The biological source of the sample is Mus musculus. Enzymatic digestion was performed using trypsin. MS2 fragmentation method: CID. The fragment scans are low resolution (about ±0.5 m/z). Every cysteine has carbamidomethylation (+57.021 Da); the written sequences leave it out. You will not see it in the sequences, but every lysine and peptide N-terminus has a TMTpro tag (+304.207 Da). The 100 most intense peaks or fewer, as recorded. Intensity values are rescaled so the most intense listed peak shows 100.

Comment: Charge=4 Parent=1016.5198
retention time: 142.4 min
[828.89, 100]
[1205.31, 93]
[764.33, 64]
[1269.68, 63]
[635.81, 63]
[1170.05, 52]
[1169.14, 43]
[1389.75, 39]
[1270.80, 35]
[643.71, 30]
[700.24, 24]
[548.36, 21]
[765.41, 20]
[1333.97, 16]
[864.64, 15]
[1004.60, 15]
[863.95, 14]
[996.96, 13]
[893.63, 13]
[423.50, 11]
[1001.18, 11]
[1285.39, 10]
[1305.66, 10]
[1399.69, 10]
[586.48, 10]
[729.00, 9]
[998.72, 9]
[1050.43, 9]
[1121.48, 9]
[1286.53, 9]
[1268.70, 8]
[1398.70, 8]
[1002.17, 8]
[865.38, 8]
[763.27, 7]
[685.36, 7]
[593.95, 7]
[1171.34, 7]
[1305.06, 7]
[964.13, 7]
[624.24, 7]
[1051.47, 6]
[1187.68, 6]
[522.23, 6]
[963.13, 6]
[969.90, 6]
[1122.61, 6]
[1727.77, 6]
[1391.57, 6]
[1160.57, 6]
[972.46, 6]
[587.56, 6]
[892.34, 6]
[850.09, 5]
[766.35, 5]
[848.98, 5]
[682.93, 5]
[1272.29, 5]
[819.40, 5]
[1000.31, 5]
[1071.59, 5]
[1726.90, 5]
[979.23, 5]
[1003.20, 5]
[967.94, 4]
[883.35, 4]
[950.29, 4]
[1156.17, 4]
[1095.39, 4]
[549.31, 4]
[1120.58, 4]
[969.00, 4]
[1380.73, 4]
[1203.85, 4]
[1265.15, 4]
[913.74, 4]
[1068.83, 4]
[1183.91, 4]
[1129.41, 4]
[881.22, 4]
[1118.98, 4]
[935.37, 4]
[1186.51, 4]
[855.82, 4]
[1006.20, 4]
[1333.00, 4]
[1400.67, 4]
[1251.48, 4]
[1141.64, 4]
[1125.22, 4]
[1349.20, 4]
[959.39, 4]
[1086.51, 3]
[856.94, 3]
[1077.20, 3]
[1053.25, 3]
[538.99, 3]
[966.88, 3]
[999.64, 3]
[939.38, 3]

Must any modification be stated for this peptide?
Yep: phosphorylation on T29.

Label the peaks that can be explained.
764.33 [b4], 1269.68 [y8], 635.81 [y8^2+ or y9-H3PO4^2+], 1169.14 [y18^2+], 1389.75 [y22^2+], 1270.80 [y8 isotope], 548.36 [y2], 765.41 [b4 isotope], 864.64 [y14-H3PO4^2+], 863.95 [b13^2+], 996.96 [b15-H2O^2+ or b15-NH3^2+], 586.48 [y8-H3PO4^2+], 1398.70 [b10], 963.13 [y15^2+], 848.98 [y13^2+], 1726.90 [b13], 549.31 [y2 isotope], 1186.51 [b8]

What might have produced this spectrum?
SGWEPPLDVLQEAPWEVEGLASVPSDQLT[Phospho]PK
Conf.: 85%
Runners-up: SGWEPPLDVLQEAPWEVEGLASVPS[Phospho]DQLTPK (prob. 10%)

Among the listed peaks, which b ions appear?
b4, b8, b10 and b13.

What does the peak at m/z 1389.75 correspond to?
m/z 1389.75: y22^2+, the last 22 residues (LQEAPWEVEGLASVPSDQLTPK), charge 2+.